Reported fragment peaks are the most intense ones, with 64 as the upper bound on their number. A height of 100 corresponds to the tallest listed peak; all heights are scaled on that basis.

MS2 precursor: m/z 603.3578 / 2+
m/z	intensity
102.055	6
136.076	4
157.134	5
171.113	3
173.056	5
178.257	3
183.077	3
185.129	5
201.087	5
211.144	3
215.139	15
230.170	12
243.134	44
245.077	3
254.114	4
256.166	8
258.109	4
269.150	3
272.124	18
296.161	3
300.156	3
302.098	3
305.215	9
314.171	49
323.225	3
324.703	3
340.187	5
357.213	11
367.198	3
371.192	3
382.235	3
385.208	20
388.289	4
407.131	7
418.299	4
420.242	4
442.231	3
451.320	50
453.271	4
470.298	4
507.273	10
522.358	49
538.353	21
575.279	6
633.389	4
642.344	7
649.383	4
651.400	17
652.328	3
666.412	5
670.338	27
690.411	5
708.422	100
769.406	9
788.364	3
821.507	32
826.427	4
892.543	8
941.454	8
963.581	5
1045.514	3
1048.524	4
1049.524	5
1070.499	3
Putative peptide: LEAALGEAK[TMTpro]
Match probability: 0.99
Formula: C47[13C]7H93N11[15N]2O17 | Matched intensity: 71% | From protein: Prelamin-A/C (Lmna, P48678) | Location: 172-180
Explained peaks:
  708.422 y(4)
  451.320 y(1)
  522.358 y(2)
  314.171 b(3)
  243.134 b(2)
  821.507 y(5)
  385.208 b(4)
  272.124 internal-EAA
  651.400 y(3)
  215.139 a(2)
  357.213 a(4)
  305.215 tag ion
  892.543 y(6)
  256.166 internal-AAL
  102.055 Imm-E
  201.087 internal-EA
  963.581 y(7)
  185.129 internal-AL
  690.411 y(4)-H2O
  157.134 internal-AL-CO
  254.114 internal-EAA-H2O
  633.389 y(3)-H2O
  258.109 internal-GEA
  300.156 internal-LGE
  371.192 internal-ALGE
  367.198 b(4)-H2O
  183.077 internal-EA-H2O
  171.113 internal-LG
  296.161 b(3)-H2O

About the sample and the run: The sample was taken from Mus musculus. Experimental condition: material: heart. The digest was prepared with trypsin. Setup: Orbitrap Fusion Lumos, HCD.